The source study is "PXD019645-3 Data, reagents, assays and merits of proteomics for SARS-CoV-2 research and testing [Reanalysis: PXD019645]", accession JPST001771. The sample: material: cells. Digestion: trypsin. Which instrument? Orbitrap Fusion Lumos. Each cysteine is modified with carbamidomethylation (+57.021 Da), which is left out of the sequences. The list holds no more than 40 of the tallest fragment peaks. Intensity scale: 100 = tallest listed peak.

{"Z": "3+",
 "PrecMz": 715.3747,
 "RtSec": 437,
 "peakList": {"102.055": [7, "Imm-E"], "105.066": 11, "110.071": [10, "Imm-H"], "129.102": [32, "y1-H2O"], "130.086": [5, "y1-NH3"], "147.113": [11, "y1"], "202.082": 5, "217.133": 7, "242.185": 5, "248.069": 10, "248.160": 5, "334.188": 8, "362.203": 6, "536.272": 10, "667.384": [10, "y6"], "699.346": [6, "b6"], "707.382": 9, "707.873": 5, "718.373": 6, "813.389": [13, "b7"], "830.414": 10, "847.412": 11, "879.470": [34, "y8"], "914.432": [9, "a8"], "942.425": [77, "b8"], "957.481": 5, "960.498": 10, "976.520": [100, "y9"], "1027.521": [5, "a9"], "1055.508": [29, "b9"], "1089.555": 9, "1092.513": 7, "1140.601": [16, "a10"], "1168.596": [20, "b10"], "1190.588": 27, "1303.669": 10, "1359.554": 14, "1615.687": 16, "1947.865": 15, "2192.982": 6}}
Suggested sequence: VANREENEILPPDHLNGVK
Confidence in the match: fairly confident
Runners-up: none
Formula: C92H150N28O31 | Calculated monoisotopic mass: 2143.1022 Da | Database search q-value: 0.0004 | Neutral mass: 2143.102 Da | Stretches of unproven order: V1-E6, P12-D13, H14-V18